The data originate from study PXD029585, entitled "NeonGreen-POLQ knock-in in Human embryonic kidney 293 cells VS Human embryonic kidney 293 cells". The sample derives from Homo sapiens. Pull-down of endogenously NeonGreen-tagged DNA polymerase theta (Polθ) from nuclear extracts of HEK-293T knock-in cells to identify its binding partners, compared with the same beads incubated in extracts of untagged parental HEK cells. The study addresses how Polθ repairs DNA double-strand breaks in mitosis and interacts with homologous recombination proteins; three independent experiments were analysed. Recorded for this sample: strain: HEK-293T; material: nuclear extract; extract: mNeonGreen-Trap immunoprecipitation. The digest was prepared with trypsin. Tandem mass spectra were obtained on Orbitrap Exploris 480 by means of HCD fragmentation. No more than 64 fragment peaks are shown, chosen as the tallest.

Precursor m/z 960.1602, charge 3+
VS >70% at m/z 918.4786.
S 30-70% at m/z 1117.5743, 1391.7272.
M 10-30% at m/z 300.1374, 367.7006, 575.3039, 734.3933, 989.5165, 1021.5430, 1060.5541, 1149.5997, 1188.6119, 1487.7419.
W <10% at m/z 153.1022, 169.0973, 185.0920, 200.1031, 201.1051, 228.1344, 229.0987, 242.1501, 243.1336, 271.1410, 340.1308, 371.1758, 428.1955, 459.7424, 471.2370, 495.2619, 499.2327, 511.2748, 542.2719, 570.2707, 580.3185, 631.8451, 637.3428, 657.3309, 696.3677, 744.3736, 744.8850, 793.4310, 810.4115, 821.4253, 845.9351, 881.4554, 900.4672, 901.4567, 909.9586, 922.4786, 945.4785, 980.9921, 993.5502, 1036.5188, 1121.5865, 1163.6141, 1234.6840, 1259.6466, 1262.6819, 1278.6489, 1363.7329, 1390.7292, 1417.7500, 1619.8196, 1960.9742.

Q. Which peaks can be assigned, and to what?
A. 580.3185 y6, 637.3428 y7 +G, 734.3933 y8 +P, 367.7006 y8²⁺, 821.4253 y9 +S, 918.4786 y10 +P, 459.7424 y10²⁺, 989.5165 y11 +A, 495.2619 y11²⁺, 1060.5541 y12 +A, 1117.5743 y13 +G, 1188.6119 y14 +A, 1259.6466 y15 +A, 1487.7419 y17 +PM, 744.3736 y17²⁺, 657.3309 b6, 922.4786 b9 +PPA, 1021.5430 b10 +V, 511.2748 b10²⁺, 1149.5997 b11 +Q, 575.3039 b11²⁺, 1262.6819 b12 +L, 631.8451 b12²⁺, 1391.7272 b13 +E, 696.3677 b13²⁺, 1619.8196 b15 +PM, 810.4115 b15²⁺, 845.9351 b16²⁺ +A, 881.4554 b17²⁺ +A, 909.9586 b18²⁺ +G, 945.4785 b19²⁺ +A, 1960.9742 b20 +A, 980.9921 b20²⁺, 900.4672 y10-H2O, 901.4567 y10-NH3, 993.5502 a10, 1234.6840 a12, 1363.7329 a13, 169.0973 internal PA, 185.0920 internal PS, 200.1031 internal AAG, 201.1051 internal PM-CO, 228.1344 internal VQ, 229.0987 internal PM, 242.1501 internal QL, 243.1336 internal LE, 271.1410 internal AAGA, 300.1374 internal PMA, 371.1758 internal PMAA, 428.1955 internal PMAAG, 499.2327 internal PMAAGA

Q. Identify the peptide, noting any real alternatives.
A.
1. LDGSQRPPAVQLEPMAAGAAPSPGPGPGPR, confident

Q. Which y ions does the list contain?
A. y6, y7, y8, y9, y10, y11, y12, y13, y14, y15 and y17.

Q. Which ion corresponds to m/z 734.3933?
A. The m/z 734.3933 peak is y8, meaning the last 8 residues (PGPGPGPR), charge 1+.

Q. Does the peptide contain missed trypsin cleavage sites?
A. No missed cleavages.

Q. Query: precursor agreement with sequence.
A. Taking 960.1591 as the calculated m/z, the error equals +1.1 ppm.